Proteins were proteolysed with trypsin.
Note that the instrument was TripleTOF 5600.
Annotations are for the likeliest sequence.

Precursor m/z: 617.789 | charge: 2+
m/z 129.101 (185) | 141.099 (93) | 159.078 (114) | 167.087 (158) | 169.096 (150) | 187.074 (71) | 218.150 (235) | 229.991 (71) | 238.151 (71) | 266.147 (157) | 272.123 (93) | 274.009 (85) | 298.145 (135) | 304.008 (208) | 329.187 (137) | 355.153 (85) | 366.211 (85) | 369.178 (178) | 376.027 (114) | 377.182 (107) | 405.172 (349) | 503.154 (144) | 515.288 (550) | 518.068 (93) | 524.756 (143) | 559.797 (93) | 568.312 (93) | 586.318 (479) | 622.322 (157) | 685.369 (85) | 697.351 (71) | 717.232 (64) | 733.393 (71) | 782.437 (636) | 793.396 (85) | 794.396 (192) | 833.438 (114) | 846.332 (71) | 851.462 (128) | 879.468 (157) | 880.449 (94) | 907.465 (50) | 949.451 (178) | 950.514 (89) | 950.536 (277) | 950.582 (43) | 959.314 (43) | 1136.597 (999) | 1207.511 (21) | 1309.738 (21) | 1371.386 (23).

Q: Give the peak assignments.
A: y2 at 218.150 | y5 at 515.288 | y6 at 586.318 | y8 at 782.437 | y9 at 949.451 | y10²⁺ at 524.756 | b2 at 187.074 | y1-H2O at 129.101 | y3-H2O at 329.187 | y6-H2O at 568.312 | y9-H3PO4 at 851.462 | y10-H3PO4 at 950.536 | b7-H3PO4 at 622.322 | a2 at 159.078 | int. AEA at 272.123 | int. APAE at 369.178

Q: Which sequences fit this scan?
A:
#1 GEVS[Phospho]PVAPAEAK	very strong

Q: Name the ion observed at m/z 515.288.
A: The m/z 515.288 peak is y5, meaning the last 5 residues (PAEAK), charge 1+.

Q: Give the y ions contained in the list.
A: y2, y5, y6, y8, y9 and y10.